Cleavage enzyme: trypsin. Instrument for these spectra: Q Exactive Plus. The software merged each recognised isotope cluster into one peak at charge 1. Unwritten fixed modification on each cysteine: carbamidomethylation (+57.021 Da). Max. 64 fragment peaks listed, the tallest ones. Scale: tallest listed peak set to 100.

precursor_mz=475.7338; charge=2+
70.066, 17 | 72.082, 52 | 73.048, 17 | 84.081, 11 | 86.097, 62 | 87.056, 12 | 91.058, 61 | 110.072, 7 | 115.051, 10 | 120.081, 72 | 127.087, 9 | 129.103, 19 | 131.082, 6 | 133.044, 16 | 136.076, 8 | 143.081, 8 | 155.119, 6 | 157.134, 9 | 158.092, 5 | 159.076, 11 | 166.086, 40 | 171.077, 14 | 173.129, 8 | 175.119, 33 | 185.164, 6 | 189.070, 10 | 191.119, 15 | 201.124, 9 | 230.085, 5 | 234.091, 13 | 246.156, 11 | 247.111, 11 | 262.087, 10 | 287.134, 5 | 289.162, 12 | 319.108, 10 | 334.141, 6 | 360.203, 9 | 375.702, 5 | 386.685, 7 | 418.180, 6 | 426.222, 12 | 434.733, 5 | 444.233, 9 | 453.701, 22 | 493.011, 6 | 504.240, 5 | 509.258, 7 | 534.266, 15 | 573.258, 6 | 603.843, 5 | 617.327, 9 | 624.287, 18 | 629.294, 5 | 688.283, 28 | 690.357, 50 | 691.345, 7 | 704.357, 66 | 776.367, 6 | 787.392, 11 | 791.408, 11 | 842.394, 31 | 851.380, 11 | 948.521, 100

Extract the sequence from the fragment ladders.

The 2+ precursor ion, m/z 475.7338, has neutral mass 949.453 Da.

y-ion ladder, read starting at the C-terminus, from H2O plus a proton (19.018):
y1 175.119: +156.101 = R
y2 246.156: +71.037 = A
y4 504.240: +258.084 = maybe E + E
y5 617.327: +113.087 = L/I
y6 704.357: +87.030 = S
The last y ion falls 246.10 short of MH+, which corresponds to a gap consistent with M(+15.99) + V

Start at 1.007 (a proton) and follow the b series from the N-terminus:
b2 247.111: +246.104 = a gap consistent with M(+15.99) + V
b3 334.141: +87.030 = S

Putting the steps together: [gap 246.104]SL[gap 258.084]AR. This is not a full sequence. L stands for leucine or isoleucine, which have the same mass.

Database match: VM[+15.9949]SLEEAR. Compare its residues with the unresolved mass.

VM[+15.9949] weighs 246.104, for the gap of 246.104.
EE weighs 258.085, for the gap of 258.084.
The whole peptide comes to 949.454 Da, against 949.453 measured.

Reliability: 99%
Fragment assignments: [(72.08, "Imm-V"), (86.10, "Imm-L/I"), (158.09, "y1-NH3"), (175.12, "y1"), (246.16, "y2"), (247.11, "b2"), (334.14, "b3"), (504.24, "y4"), (617.33, "y5"), (704.36, "y6"), (787.39, "y7-CH4SO")]